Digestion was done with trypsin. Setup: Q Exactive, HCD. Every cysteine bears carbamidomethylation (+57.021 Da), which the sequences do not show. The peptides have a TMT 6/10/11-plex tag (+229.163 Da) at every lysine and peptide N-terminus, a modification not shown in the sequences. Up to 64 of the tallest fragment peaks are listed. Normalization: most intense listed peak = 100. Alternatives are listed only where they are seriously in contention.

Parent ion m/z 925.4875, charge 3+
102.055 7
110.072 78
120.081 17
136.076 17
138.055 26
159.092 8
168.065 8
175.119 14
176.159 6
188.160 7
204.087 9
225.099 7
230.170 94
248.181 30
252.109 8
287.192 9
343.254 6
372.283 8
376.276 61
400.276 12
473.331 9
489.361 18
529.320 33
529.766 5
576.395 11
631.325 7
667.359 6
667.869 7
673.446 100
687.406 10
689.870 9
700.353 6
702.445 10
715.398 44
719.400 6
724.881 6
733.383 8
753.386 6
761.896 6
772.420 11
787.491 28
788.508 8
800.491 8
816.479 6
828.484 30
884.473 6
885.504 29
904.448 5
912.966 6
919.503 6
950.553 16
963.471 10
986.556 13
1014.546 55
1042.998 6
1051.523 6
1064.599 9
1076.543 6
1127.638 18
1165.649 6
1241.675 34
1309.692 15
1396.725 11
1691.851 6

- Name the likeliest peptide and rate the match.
  1. GLEWIGEINHSGSTNYNPSLK (99%)

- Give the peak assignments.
  102.055 is imm E; 110.072 is imm H; 136.076 is imm Y; 159.092 is imm W; 225.099 is int(HS); 230.170 is intact tag; 252.109 is int(NH); 287.192 is b1; 372.283 is a2; 376.276 is y1; 400.276 is b2; 489.361 is y2; 529.320 is b3; 576.395 is y3; 673.446 is y4; 687.406 is a4; 689.870 is b10 2+; 715.398 is b4; 724.881 is b11-NH3 2+; 733.383 is b11 2+; 753.386 is b12-NH3 2+; 761.896 is b12 2+; 787.491 is y5; 800.491 is a5; 828.484 is b5; 885.504 is b6; 904.448 is b15-NH3 2+; 912.966 is b15 2+; 950.553 is y6; 986.556 is a7; 1014.546 is b7; 1042.998 is b17-NH3 2+; 1051.523 is b17 2+; 1064.599 is y7; 1127.638 is b8; 1165.649 is y8; 1241.675 is b9; 1309.692 is y10; 1396.725 is y11

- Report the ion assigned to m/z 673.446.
  The peak at m/z 673.446 comes from y4, that is, the last 4 residues (PSLK), charge 1+.

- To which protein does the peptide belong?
  Immunoglobulin heavy variable 4-34 (IGHV4-34, P06331), residues 70 to 90.